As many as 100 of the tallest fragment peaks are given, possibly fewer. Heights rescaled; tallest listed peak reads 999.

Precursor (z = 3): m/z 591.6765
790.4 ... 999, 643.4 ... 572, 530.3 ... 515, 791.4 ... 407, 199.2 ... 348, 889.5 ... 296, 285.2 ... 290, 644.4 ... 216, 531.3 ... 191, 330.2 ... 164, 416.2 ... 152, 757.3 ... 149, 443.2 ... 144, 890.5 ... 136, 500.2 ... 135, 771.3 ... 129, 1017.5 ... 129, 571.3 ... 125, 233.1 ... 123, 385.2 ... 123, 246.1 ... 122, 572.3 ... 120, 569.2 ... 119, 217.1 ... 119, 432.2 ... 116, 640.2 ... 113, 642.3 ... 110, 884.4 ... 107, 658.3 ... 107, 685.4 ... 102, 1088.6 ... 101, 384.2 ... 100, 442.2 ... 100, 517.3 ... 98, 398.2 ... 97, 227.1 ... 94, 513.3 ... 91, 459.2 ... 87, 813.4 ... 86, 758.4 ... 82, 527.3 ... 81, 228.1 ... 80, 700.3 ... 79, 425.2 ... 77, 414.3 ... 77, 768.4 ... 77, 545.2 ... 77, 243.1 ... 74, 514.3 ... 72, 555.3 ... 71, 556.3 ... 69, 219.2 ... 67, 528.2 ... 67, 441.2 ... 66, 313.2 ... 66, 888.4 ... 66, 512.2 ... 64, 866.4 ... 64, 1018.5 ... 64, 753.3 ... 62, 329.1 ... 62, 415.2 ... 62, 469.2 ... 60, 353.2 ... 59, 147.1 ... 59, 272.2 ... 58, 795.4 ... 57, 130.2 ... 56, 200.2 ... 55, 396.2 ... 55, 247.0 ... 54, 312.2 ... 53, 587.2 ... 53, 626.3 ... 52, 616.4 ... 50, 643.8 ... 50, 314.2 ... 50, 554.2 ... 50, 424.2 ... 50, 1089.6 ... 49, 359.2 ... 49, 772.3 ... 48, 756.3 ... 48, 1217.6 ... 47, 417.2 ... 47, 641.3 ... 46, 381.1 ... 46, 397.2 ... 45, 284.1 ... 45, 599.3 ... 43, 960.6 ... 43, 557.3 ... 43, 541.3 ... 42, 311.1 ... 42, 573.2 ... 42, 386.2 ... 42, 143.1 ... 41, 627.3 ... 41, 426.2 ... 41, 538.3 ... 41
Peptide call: LISELEAGAVFINGLVK
Probability: 0.99
Elemental formula: C82H137N19O24; Theoretical neutral mass: 1772.0084 Da; Precursor mass error: -0.4 ppm; Explained intensity: 50%; Neutral mass: 1772.008 Da; Order not shown by the fragments: S3-E4
Fragment annotation:
mz,ion
147.1,y1
246.1,y2
359.2,y3
416.2,y4
530.3,y5
643.4,y6
790.4,y7
889.5,y8
960.6,y9
1017.5,y10
1088.6,y11
1217.6,y12
227.1,b2
443.2,b4
685.4,b6
756.3,b7
813.4,b8
884.4,b9
512.2,y5-18
513.3,y5-17
626.3,y6-17
425.2,b4-18
538.3,b5-18
795.4,b8-18
866.4,b9-18
199.2,a2
398.2,y4-18 or b8-18^2
417.2,y4 iso1
531.3,y5 iso1
791.4,y7 iso1
890.5,y8 iso1
1018.5,y10 iso1
1089.6,y11 iso1

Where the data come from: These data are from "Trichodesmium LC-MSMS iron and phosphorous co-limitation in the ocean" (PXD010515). The biological material was derived from Trichodesmium erythraeum IMS101. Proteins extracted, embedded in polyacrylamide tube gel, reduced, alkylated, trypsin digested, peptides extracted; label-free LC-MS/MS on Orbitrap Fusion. Sample details: strain: IMS101. Cleaved with trypsin. MS/MS acquired on Orbitrap Fusion. Expect fragment mass errors of up to 0.5 m/z.